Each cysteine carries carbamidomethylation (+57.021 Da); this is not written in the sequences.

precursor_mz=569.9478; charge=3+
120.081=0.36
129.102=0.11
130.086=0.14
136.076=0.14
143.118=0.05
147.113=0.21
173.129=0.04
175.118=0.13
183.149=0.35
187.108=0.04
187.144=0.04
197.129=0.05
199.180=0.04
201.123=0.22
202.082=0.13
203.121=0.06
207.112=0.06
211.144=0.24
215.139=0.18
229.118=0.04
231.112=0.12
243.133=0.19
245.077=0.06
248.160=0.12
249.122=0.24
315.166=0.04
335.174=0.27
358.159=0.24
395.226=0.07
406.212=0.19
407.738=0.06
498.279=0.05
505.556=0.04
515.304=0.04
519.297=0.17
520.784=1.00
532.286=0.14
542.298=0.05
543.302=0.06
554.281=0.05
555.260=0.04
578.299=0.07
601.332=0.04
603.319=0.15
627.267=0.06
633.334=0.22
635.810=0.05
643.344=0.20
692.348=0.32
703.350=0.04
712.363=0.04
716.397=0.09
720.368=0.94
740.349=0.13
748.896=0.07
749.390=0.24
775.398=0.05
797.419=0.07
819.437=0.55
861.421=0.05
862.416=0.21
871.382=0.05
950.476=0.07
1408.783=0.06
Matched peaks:
129.102,y1-H2O
130.086,y1-NH3
147.113,y1
215.139,a2
243.133,b2
315.166,internal SNL
335.174,y3
358.159,b3
406.212,y4
519.297,y5
633.334,y6
720.368,y7
740.349,b7-H2O
819.437,y8
871.382,b8-H2O
950.476,y9
Putative peptide: IEDIEGTMVSNLAGMK
Match confidence: 99%
PTMs: none | Formula: C71H122N18O26S2 | Calculated monoisotopic mass: 1706.8219 Da | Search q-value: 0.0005 | Source protein: Glucose-6-phosphate 1-epimerase (YMR099C, Q03161) | Location: 164-179 | Organism: Saccharomyces cerevisiae | Residues whose order the peaks leave open: I1-E2, I4-T7, G14-M15

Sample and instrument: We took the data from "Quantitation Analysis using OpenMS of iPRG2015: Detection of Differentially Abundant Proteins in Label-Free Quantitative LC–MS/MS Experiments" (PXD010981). Derived from Saccharomyces cerevisiae. Conditions of this sample: strain: S288c (ATCC 204508); material: tryptic digest of whole cells with spiked-in protein digests; spike-in mixture: sample 1. The digesting enzyme was trypsin. The mass spectrometer used was Q Exactive, with HCD as the fragmentation method.